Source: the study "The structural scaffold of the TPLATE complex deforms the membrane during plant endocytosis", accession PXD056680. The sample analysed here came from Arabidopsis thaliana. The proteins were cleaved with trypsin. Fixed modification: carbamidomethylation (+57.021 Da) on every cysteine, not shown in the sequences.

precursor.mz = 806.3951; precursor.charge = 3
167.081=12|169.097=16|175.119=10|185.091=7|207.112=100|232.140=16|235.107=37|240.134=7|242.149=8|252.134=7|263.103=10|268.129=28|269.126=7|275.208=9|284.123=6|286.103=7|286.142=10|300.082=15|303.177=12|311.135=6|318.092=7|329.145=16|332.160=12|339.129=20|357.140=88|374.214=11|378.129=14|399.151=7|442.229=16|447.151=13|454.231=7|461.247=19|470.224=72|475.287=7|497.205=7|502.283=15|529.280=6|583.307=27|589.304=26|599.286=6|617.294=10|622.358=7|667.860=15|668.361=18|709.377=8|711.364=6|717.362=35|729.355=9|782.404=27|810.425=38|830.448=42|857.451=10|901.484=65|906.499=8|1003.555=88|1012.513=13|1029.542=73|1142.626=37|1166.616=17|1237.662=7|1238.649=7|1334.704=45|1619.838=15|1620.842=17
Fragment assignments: y2 = 275.208; y4 = 475.287; y5 = 622.358; y8 = 906.499; y9 = 1003.555; y9++ = 502.283; y10 = 1166.616; y11 = 1237.662; y12 = 1334.704; y12++ = 667.860; y15 = 1619.838; y15++ = 810.425; b2 = 235.107; b4 = 497.205; y13-H2O++ = 709.377; a2 = 207.112; int PST-H2O = 268.129; int PGN = 269.126; int PST = 286.142; int DDS-H2O = 300.082; int DDS = 318.092; int PAY = 332.160; int FDD = 378.129; int PSTPA = 454.231; int PGNLF = 529.280; int PSTPAY = 617.294; y12++ isotope = 668.361; y15 isotope = 1620.842
Suggested sequence: SFFDDSVPSTPAYPGNLFAEKK (prob. 99%)
Calculated mass: 2416.1587 Da; Error: +2.0 ppm; Explained intensity: 43%; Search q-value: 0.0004; Order taken from the database: S1-F2, F3-D4, D5-V7, P8-T10, G15-L17, A19-E20